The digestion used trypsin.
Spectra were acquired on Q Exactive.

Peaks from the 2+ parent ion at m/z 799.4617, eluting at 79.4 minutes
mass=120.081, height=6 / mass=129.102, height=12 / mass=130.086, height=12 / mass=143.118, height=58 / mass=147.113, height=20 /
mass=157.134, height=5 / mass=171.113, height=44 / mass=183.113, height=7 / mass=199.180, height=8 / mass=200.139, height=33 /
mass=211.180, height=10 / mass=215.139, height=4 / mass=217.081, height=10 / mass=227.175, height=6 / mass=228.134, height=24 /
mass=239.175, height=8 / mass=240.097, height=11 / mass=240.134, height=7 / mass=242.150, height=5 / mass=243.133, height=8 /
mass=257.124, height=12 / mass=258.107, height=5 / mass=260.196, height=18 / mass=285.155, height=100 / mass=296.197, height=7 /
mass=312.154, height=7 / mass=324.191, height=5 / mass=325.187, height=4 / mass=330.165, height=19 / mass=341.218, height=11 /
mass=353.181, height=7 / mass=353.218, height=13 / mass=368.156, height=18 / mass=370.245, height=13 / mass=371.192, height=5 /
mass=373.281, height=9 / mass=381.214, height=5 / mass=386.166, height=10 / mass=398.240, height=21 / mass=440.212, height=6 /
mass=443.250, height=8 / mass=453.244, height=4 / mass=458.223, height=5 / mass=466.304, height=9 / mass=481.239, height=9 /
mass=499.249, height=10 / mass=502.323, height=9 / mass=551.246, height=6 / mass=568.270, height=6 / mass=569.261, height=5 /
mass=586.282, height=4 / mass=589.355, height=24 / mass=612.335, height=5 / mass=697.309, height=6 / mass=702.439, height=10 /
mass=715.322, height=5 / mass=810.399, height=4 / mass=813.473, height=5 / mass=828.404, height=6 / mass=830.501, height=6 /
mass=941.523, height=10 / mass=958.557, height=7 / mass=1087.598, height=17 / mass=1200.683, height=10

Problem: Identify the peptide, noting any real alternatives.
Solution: GINLLEQQISEIIK
Estimated confidence: 0.99
Runners-up: n/a

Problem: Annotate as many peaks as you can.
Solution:
129.102: y1-H2O
130.086: y1-NH3
143.118: a2
147.113: y1
171.113: b2
199.180: internal LL-CO
200.139: internal IN-CO
215.139: internal LE-CO
217.081: internal SE
227.175: internal LL
228.134: internal IN
240.097: internal EQ-H2O
242.150: internal QI
243.133: internal LE
257.124: internal QQ
258.107: internal EQ
260.196: y2
285.155: b3
312.154: internal ISE-H2O
330.165: internal ISE
341.218: internal INL
353.181: internal LEQ-H2O
368.156: internal EQQ-H2O
370.245: a4
371.192: internal LEQ
373.281: y3
381.214: b4-NH3
386.166: internal EQQ
398.240: b4
443.250: internal ISEI
458.223: internal QISE
499.249: internal LEQQ
502.323: y4
589.355: y5
702.439: y6
813.473: y7-NH3
830.501: y7
941.523: y8-NH3
958.557: y8
1087.598: y9
1200.683: y10

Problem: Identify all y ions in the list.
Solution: y1, y2, y3, y4, y5, y6, y7, y8, y9 and y10.

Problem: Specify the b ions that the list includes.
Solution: b2, b3 and b4.

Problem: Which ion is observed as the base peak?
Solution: The peak at m/z 285.155 is assigned to b3, which represents the first 3 residues (GIN), charge 1+.